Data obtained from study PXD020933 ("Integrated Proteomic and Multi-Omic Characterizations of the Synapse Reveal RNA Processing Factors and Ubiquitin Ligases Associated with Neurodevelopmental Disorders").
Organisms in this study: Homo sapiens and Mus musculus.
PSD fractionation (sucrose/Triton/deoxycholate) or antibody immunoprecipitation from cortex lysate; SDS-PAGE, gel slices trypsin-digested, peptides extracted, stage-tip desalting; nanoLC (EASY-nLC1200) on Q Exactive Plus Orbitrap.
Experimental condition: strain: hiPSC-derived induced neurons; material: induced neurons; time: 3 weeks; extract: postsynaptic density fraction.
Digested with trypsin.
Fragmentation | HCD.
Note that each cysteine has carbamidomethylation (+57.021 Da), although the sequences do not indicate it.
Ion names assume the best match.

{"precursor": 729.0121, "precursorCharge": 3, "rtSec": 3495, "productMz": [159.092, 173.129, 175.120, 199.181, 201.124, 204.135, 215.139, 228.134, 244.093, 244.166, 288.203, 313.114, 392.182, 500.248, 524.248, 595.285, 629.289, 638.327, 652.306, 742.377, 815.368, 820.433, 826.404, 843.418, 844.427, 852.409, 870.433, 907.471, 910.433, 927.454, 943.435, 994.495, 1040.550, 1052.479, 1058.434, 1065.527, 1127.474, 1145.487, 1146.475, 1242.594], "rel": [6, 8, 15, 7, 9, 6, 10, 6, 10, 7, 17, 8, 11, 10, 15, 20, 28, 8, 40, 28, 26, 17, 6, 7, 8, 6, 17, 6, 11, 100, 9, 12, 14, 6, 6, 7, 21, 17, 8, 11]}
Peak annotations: 175.120 [y1 +R]; 288.203 [y2 +L]; 500.248 [y4 +N[Ammonia-loss]D]; 629.289 [y5 +E]; 742.377 [y6 +L]; 870.433 [y7 +Q]; 927.454 [y8 +G]; 1040.550 [y9 +I]; 1242.594 [y11 +DS]; 524.248 [b5]; 595.285 [b6 +A]; 652.306 [b7 +G]; 815.368 [b8 +Y]; 943.435 [b9 +Q]; 1145.487 [b11 +DS]; 910.433 [y8-NH3]; 1127.474 [b11-H2O]; 173.129 [internal SI-CO]; 201.124 [internal SI]; 228.134 [internal VAG]; 244.093 [internal QD]
Assignment: HSAEVAGYQDSIGQLEN[Ammonia-loss]DLR
Confidence: 75%